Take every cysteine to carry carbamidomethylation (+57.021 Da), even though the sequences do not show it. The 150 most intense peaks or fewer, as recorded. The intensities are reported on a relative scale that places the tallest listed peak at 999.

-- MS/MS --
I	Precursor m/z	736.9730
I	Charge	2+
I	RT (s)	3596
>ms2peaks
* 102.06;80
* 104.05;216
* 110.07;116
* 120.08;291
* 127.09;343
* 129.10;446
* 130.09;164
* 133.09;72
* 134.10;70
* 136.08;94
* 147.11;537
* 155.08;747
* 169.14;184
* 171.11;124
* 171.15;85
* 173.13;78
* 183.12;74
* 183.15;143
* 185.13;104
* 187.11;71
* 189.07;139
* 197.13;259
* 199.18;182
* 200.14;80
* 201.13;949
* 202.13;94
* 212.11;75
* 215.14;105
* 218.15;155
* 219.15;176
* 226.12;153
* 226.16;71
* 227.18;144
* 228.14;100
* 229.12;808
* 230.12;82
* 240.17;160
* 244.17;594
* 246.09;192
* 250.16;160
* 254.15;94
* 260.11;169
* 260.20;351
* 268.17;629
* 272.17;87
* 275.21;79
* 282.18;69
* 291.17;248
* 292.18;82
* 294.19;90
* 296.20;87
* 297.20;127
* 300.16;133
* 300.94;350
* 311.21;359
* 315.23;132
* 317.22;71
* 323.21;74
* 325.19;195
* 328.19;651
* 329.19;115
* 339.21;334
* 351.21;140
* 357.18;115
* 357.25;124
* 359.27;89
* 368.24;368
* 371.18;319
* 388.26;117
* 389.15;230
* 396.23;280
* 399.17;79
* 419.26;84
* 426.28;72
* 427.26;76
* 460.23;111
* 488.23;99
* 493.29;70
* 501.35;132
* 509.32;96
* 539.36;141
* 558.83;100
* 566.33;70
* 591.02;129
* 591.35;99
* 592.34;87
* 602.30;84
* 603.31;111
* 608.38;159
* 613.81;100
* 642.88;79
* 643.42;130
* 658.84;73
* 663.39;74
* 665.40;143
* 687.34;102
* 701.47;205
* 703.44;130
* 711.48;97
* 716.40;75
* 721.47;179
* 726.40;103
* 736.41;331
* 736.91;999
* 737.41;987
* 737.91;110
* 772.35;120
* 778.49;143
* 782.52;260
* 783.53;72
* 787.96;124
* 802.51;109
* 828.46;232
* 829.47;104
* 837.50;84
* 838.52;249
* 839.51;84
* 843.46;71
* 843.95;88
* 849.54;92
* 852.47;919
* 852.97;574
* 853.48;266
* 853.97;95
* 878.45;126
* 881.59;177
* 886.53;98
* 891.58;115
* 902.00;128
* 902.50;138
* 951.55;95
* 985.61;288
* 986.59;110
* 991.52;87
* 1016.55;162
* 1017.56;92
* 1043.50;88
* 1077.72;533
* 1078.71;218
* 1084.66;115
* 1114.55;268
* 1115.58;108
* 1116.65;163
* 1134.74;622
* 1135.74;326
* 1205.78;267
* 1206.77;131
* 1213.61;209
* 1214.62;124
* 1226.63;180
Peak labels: y_1 at 147.11 | y_2 at 244.17 | y_3 at 357.25 | y_7 at 711.48 | y_8 at 782.52 | y_9 at 881.59 | y_11 at 1077.72 | y_11 2+ at 539.36 | y_12 at 1134.74 | y_13 at 1205.78 | b_2 at 155.08 | b_3 at 268.17 | b_4 at 339.21 | b_5 at 396.23 | y_1-H2O at 129.10 | y_1-NH3 at 130.09 | y_2-H2O at 226.16 | b_3-H2O at 250.16 | b_11-H2O at 886.53 | a_2 at 127.09 | a_3 at 240.17 | a_4 at 311.21 | a_5 at 368.24 | int(AGP) at 226.12 | int(GPV) at 254.15 | int(PLA) at 282.18 | int(PVV) at 296.20 | int(AGPV) at 325.19 | int(PVVAAA) at 509.32 | y_8 iso1 at 783.53 | y_12 iso1 at 1135.74 | y_13 iso1 at 1206.77
Hits:
* GPLAGPVVAAAVILPK | near certain, 99%
Chemical formula: C70H121N17O17 | Precursor error: +12.8 ppm | Backbone bonds with an ion: 10 of 15 | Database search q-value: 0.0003 | Protein match: Ribonuclease HII (rnhB, A0A2R8A097) | Measured neutral mass: 1471.931 Da

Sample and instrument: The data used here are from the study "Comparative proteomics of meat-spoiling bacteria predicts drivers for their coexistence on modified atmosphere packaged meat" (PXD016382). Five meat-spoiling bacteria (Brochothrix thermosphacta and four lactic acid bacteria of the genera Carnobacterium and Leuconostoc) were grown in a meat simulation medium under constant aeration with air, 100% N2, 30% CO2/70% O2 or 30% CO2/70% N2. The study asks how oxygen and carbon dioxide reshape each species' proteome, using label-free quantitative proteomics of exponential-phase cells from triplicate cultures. Sample details: material: bacterial cells; medium: meat simulation medium; time: exponential growth phase. Proteins were cut into peptides with trypsin. Spectra were acquired by HCD fragmentation; the instrument was Q Exactive HF-X.